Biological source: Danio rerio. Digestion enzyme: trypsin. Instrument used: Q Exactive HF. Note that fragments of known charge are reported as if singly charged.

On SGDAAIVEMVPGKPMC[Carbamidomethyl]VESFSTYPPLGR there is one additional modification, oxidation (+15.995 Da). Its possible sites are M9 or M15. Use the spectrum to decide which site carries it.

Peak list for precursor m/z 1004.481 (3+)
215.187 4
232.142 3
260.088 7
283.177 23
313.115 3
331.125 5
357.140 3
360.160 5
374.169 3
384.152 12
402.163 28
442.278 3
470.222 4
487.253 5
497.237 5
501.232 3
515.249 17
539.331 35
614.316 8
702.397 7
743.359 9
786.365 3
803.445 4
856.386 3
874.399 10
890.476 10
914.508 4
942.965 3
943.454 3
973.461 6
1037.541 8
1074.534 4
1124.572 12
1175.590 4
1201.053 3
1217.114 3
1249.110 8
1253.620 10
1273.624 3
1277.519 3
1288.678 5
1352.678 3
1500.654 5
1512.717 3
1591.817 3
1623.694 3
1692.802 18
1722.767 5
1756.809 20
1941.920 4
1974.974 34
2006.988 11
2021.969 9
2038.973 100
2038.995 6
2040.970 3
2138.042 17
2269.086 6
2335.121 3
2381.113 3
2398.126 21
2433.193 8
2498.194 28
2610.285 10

Modification at M15 explains y15+ at 1756.809, y18+ at 2038.973 and y19+ at 2138.042; modification at M9 does not. M15 is the modified position, so the peptide reads SGDAAIVEMVPGKPM[Oxidation]C[Carbamidomethyl]VESFSTYPPLGR.

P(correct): 99%
Assignments:
2038.973,y18+
539.331,y5+
1974.974,y18-CH4SO+
402.163,b5+
283.177,int PGK
2398.126,y21+
1756.809,y15+
1692.802,y15-CH4SO+
2138.042,y19+
515.249,b6+
1124.572,y10+
384.152,b5-H2O+
890.476,y8+
1253.620,y11+
874.399,b9+
2610.285,y23+
2021.969,y18-NH3+
743.359,b8+
1249.110,y22++
2433.193,y22-CH4SO+
614.316,b7+
1037.541,y9+
260.088,b3+
702.397,y6+
973.461,b10+
2269.086,y20+
497.237,b6-H2O+
331.125,b4+
360.160,int VEM
487.253,a6+
1941.920,y17+
803.445,y7+
442.278,y4+
374.169,a5+
1512.717,y13+
856.386,b9-H2O+
1352.678,b14+
313.115,b4-H2O+
232.142,y2+
2381.113,y21-NH3+